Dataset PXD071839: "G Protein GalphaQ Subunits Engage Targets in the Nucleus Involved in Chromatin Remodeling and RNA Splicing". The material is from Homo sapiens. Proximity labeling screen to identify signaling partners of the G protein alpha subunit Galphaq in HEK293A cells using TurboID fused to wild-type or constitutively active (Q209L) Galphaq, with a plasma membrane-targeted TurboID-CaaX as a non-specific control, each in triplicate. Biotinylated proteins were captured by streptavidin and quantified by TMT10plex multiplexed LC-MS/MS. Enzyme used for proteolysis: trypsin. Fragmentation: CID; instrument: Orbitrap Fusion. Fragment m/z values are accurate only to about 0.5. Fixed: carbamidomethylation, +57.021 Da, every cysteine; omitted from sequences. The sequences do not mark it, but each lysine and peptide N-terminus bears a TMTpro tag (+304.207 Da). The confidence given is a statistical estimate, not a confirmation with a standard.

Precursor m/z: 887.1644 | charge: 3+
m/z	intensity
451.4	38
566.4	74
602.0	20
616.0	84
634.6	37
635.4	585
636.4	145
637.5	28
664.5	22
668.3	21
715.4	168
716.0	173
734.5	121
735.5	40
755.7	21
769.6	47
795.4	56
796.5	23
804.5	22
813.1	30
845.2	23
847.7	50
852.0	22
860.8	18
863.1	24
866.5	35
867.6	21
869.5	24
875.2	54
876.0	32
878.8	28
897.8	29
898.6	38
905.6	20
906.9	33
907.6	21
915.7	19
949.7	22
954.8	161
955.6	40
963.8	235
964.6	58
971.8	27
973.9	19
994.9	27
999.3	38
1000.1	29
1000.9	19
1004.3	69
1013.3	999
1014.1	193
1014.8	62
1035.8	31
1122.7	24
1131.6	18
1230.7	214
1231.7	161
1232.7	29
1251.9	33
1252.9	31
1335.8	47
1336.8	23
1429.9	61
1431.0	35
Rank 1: LSSWHTDVPPISSTLVPSK
Probability correct: 0.99
Modifications: only the fixed ones
Elemental formula: C109[13C]14H197N25[15N]4O35
Monoisotopic mass: 2658.4878 Da
Share of listed intensity explained: 67%
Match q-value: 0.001
Protein match: Centrosomal protein of 97 kDa (CEP97, Q8IW35)
Organism: Homo sapiens
Measured neutral mass: 2658.471 Da
Stretches of unproven order: L1-D7, P10-I11, S13-T14, P17-S18
Ion assignments: y1 = 451.4, y3 = 635.4, y4 = 734.5, y8 = 1122.7, y11 = 1429.9, y11(2+) = 715.4, b7 = 1131.6, b7(2+) = 566.4, b8 = 1230.7, b8(2+) = 616.0, b9(2+) = 664.5, b11(2+) = 769.6, b12(2+) = 813.1, b14(2+) = 906.9, b15(2+) = 963.8, b16(2+) = 1013.3, b15-18(2+) = 954.8, y3 13C = 636.4, y4 13C = 735.5, b8 13C = 1231.7, y11 13C = 1431.0